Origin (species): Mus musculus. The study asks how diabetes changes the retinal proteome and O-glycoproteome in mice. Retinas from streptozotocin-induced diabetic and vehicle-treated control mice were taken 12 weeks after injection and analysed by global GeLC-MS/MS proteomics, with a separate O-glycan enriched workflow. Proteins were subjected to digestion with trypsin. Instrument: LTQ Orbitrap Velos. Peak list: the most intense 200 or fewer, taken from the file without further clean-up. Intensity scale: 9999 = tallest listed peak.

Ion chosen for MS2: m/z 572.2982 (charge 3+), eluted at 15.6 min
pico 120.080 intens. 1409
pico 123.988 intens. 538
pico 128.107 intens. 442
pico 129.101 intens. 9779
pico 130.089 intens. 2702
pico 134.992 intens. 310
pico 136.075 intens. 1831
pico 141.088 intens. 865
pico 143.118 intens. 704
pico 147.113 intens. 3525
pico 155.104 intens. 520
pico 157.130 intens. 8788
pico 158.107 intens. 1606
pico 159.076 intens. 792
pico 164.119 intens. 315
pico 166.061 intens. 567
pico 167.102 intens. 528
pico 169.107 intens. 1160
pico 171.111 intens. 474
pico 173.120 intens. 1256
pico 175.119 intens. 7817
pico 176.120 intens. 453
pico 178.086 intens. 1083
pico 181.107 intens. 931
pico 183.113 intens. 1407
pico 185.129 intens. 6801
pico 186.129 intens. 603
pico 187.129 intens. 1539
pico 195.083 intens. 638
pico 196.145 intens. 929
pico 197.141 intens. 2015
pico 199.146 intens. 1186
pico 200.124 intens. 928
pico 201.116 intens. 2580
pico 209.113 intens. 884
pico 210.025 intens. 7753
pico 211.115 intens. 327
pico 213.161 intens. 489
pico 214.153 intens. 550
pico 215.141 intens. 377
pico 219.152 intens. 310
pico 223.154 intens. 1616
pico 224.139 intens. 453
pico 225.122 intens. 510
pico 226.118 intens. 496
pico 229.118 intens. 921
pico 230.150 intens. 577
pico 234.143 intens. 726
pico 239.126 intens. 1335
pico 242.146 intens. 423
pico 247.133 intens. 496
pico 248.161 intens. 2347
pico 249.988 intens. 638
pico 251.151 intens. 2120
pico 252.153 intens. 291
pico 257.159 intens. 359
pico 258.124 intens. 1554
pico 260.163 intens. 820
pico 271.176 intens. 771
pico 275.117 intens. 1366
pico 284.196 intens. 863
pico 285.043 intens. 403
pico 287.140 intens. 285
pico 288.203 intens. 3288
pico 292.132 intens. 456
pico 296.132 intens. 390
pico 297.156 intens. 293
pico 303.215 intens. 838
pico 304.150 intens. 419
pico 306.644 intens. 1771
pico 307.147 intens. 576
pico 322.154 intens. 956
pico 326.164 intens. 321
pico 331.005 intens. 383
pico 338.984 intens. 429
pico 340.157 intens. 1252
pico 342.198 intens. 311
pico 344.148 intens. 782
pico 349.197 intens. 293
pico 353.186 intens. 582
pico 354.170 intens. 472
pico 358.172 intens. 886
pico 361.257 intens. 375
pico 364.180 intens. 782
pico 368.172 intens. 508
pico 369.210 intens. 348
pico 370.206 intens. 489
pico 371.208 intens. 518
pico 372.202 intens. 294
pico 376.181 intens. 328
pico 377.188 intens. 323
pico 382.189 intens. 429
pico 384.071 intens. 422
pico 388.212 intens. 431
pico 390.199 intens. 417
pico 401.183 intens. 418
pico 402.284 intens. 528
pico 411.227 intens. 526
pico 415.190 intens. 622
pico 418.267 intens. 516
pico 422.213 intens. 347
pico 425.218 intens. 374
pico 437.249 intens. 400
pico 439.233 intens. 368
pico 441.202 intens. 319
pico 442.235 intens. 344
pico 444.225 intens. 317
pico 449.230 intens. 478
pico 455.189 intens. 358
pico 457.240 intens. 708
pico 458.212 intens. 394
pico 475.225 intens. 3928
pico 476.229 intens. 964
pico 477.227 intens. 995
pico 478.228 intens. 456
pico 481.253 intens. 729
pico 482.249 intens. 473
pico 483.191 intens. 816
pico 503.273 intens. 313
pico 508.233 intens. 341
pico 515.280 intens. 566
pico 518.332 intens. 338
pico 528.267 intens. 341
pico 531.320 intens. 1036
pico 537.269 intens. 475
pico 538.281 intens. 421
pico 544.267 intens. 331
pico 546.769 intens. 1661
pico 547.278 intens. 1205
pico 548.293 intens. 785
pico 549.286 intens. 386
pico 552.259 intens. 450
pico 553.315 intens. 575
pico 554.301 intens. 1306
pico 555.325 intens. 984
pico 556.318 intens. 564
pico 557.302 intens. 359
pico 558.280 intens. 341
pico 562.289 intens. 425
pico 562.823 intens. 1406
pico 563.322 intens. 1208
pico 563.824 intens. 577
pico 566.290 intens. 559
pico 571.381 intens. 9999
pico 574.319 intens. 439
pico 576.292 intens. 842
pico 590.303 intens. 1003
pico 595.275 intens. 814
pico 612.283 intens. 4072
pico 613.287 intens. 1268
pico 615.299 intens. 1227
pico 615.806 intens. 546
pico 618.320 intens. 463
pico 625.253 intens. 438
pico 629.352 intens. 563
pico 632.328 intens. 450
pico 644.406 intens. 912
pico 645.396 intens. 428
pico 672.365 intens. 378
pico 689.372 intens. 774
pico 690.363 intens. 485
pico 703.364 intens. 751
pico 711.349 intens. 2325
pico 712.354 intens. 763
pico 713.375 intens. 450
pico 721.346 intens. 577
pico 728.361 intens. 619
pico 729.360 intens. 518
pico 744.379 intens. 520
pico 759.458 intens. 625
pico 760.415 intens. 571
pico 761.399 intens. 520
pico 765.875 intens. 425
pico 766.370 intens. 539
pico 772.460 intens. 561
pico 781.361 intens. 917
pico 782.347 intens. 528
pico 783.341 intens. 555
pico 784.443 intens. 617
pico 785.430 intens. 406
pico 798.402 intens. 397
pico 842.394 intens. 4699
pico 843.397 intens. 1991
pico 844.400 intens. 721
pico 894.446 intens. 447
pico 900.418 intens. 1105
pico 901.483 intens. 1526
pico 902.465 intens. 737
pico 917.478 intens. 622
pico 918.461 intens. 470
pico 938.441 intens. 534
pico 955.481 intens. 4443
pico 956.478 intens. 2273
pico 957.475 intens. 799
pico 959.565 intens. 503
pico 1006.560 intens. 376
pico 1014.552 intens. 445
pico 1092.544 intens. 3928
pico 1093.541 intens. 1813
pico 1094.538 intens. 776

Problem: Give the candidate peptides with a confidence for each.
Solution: ALVTTHHLMVHGNER
ID confidence: high

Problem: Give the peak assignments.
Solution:
175.12,y_1
185.13,b_2
842.39,y_7
955.48,y_8
612.28,y_5
475.23,y_4
1092.54,y_9
711.35,y_6
956.48,y_8 13C
843.40,y_7 13C
1093.54,y_9 13C
306.64,y_5++
546.77,y_9++
613.29,y_5 13C
615.30,y_10++
476.23,y_4 13C
284.20,b_3
957.48,y_8 13C2
1094.54,y_9 13C2
712.35,y_6 13C
844.40,y_7 13C2
307.15,y_5++ 13C
760.42,b_7
566.29,prec-H2O+++
615.81,y_10++ 13C
938.44,y_8-NH3
368.17,internal MVH
176.12,y_1 13C
382.19,internal HLM
765.88,y_13++
401.18,y_3-NH3
437.25,b_8++
439.23,internal VTTH
287.14,y_2-NH3

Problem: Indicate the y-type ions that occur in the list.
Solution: y1, y4, y5, y6, y7, y8, y9, y10 and y13.